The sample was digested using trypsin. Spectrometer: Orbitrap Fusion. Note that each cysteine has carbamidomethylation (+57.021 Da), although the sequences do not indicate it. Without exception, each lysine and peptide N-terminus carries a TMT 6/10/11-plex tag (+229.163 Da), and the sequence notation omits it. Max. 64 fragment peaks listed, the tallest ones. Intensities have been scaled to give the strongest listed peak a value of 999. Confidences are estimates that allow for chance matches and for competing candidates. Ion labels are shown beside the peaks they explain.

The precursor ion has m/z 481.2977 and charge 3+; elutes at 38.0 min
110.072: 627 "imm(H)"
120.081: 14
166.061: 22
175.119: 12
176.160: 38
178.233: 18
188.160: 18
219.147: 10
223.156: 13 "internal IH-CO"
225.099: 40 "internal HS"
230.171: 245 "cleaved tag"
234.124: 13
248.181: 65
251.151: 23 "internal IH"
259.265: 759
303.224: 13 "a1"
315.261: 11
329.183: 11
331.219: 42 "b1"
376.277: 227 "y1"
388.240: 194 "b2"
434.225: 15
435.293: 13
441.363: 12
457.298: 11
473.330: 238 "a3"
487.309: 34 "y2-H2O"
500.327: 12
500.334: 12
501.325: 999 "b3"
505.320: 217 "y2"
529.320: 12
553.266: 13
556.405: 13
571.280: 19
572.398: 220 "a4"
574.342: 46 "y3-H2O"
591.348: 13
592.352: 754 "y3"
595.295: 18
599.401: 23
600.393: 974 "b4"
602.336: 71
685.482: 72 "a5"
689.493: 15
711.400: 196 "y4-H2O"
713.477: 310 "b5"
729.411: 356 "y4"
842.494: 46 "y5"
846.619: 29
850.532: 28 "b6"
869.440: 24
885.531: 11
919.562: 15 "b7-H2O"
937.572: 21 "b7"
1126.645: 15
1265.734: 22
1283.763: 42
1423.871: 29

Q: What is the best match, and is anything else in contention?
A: TGLVIHSEK - 99%

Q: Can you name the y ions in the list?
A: y1, y2, y3, y4 and y5.